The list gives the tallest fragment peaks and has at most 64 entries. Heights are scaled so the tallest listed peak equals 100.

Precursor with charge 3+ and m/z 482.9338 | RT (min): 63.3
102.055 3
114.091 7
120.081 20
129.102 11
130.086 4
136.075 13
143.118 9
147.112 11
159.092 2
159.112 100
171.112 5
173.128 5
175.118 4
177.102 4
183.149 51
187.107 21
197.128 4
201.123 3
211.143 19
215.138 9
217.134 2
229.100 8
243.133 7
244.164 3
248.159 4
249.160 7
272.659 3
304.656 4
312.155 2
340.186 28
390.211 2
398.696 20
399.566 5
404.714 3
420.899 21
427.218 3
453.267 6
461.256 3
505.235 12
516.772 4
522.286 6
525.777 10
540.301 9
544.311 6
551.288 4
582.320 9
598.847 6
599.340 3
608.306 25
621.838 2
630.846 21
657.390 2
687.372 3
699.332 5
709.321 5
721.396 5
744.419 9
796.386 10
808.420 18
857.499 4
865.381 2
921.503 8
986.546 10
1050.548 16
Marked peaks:
159.112 → a2
183.149 → int. PI-CO
340.186 → int. PIE
608.306 → y5
420.899 → y11+++
630.846 → y11++
187.107 → b2
211.143 → int. PI
808.420 → y7
1050.548 → y9
129.102 → y1-H2O
147.112 → y1
986.546 → y9-CH4SO
525.777 → y9++
744.419 → y7-CH4SO
582.320 → y10++
143.118 → int. IG-CO
540.301 → int. PIEIS
215.138 → int. IE-CO
921.503 → y8
243.133 → int. IE
453.267 → int. PIEI
544.311 → y5-CH4SO
598.847 → y11-CH4SO++
173.128 → int. IS-CO
721.396 → y6
171.112 → int. IG
304.656 → y5++
130.086 → y1-NH3
197.128 → int. VP
516.772 → y9-H2O++
551.288 → y4
461.256 → y8++
102.055 → immonium E
201.123 → int. IS
272.659 → y5-CH4SO++
404.714 → y7++
657.390 → y6-CH4SO
621.838 → y11-H2O++
Candidate: SVPIEISIGEM[Oxidation]KK
Est. probability: 0.99
Bond coverage: 9 of 12 | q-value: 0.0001 | Protein's organism: Marchantia polymorpha

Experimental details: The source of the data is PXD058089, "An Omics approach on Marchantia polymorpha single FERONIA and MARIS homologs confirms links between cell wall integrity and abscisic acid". Sample from Marchantia polymorpha. Protease: trypsin. Run on Q Exactive Plus, fragmented with HCD.